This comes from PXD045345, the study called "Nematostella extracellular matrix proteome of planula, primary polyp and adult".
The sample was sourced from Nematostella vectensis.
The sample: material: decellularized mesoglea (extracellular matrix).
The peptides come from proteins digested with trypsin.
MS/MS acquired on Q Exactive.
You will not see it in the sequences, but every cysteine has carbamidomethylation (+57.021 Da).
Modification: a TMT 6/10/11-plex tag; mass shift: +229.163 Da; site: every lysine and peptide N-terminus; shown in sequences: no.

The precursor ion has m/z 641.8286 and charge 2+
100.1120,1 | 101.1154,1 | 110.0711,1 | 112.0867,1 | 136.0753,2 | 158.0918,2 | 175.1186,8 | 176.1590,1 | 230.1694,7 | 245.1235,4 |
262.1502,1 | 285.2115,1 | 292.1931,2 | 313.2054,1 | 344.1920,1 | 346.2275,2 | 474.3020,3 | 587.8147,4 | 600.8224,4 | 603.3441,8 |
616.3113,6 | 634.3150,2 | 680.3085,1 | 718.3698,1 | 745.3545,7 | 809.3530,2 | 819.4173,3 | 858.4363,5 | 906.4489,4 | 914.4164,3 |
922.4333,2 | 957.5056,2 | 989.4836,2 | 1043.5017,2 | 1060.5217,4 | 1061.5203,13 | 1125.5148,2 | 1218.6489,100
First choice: M(ox)STDEIVSR - 0.99
Modifications: oxidation on M1
Molecular formula: C49[13C]4H92N13[15N]O20S
Mass error: -0.9 ppm
Share of listed intensity explained: 31%
Bonds covered: 8 of 8
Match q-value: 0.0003
Source protein: AAA+ ATPase domain-containing protein (NEMVEDRAFT_v1g244951, A7SFP4)
Residues: 24-32
Fragment matches: [(112.0867, "imm R-NH3"), (158.0918, "y1-NH3"), (175.1186, "y1"), (230.1694, "whole tag"), (245.1235, "y2-NH3"), (262.1502, "y2"), (344.1920, "y3-NH3"), (474.3020, "y4"), (603.3441, "y5"), (616.3113, "b4-CH4SO"), (680.3085, "b4"), (718.3698, "y6"), (745.3545, "b5-CH4SO"), (809.3530, "b5"), (819.4173, "y7"), (858.4363, "b6-CH4SO"), (906.4489, "y8"), (922.4333, "b6"), (957.5056, "b7-CH4SO")]